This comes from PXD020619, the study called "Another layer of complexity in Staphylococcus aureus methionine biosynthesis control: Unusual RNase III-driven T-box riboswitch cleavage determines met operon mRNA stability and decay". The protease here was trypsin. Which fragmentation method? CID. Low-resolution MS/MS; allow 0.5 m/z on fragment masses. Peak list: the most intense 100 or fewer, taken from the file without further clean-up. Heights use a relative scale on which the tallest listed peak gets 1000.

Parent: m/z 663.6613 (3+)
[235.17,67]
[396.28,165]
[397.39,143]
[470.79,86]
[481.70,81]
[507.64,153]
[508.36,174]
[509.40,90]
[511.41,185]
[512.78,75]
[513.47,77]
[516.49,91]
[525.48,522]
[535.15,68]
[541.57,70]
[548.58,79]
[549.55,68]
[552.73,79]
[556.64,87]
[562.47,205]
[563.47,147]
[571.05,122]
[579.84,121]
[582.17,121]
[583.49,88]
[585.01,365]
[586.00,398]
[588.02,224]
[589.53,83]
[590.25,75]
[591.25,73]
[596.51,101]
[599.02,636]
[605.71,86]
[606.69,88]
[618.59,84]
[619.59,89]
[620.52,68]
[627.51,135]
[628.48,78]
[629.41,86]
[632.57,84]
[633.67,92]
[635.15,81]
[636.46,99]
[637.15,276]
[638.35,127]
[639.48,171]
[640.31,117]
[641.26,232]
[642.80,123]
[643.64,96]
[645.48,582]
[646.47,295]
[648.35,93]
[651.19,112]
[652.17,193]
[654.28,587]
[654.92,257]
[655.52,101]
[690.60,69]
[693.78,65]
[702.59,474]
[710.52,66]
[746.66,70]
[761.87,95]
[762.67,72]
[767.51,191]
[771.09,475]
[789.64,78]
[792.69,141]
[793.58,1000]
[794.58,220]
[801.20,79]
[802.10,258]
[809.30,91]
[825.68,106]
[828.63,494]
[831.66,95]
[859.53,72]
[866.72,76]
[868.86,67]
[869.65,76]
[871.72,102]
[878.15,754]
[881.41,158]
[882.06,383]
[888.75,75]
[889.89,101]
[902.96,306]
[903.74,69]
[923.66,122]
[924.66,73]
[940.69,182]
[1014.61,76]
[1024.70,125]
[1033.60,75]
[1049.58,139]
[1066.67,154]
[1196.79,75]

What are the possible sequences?
AYVDHPQTHFPLNEQGK[+8.0142]
Confidence: secure, 99%
Lower-ranked matches: none in contention

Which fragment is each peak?
583.49 [y5+]; 793.58 [y7+]; 940.69 [y8+]; 470.79 [y8++]; 654.28 [y11++]; 702.59 [y12++]; 771.09 [y13++]; 828.63 [y14++]; 878.15 [y15++]; 586.00 [y15+++]; 235.17 [b2+]; 1049.58 [b9+]; 525.48 [b9++]; 1196.79 [b10+]; 599.02 [b10++]; 825.68 [b14++]; 889.89 [b15++]; 516.49 [b9-H2O++]; 794.58 [y7+ isotope]

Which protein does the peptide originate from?
33 kDa chaperonin (hslO, A6QEG4), residues 89 to 105.

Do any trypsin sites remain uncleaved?
None present.

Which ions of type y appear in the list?
y5, y7, y8, y11, y12, y13, y14 and y15.